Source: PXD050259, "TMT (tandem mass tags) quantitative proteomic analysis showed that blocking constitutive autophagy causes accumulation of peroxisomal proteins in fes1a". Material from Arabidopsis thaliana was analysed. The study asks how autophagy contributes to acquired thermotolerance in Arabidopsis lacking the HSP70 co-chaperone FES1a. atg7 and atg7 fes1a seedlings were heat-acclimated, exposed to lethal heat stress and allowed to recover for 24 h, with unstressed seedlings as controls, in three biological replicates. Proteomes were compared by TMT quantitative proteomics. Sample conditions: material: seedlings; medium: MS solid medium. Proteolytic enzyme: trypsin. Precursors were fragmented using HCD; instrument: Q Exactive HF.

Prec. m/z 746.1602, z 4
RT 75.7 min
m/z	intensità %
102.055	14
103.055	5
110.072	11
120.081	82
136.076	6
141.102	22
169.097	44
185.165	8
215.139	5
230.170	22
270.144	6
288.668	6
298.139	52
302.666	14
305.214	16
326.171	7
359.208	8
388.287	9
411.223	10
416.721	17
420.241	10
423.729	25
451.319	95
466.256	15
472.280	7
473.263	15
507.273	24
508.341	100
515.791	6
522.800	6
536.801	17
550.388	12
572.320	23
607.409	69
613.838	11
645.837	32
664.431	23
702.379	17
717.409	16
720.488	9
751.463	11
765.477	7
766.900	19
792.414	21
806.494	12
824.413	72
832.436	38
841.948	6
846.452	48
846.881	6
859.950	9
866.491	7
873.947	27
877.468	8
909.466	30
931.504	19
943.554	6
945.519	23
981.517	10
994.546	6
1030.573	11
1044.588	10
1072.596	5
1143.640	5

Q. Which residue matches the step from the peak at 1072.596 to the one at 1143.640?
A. Between the peaks lies a gap of 71.044, matching alanine (A), for which the residue mass is 71.037.

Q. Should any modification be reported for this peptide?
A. Yes, this peptide carries a TMTpro tag on the N-terminus, oxidation on M9 and a TMTpro tag on K22.

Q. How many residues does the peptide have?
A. 22 amino acid residues.

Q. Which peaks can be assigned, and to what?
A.
451.319,y1 +K(tmtpro)
508.341,y2 +G
607.409,y3 +V
720.488,y4 +I
806.494,b5
943.554,b6 +H
472.280,b6++
1072.596,b7 +E
536.801,b7++
1143.640,b8 +A
572.320,b8++
645.837,b9++ +M(ox)
702.379,b10++ +L
766.900,b11++ +E
824.413,b12++ +D
873.947,b13++ +V
909.466,b14++ +A
994.546,p+++
141.102,int(PA-CO)
169.097,int(PA)
215.139,int(LT)
298.139,int(PAE)
411.223,int(PAEI)
102.055,E immonium
110.072,H immonium
120.081,F immonium
305.214,tag ion

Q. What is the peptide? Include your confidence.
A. (tmtpro)-TLTSVHEAM(ox)LEDVAFPAEIVGK(tmtpro)
Conf.: confident
Likely interfering peptide: (tmtpro)-DSPLEVVVLNDSGGVK(tmtpro), 3+, precursor 746.09. Ions: b2 507.273, y2 550.388, y4 664.431, b4 717.409, y5 751.463, b5 846.452, y6 866.491, b6 945.519, b7 1044.588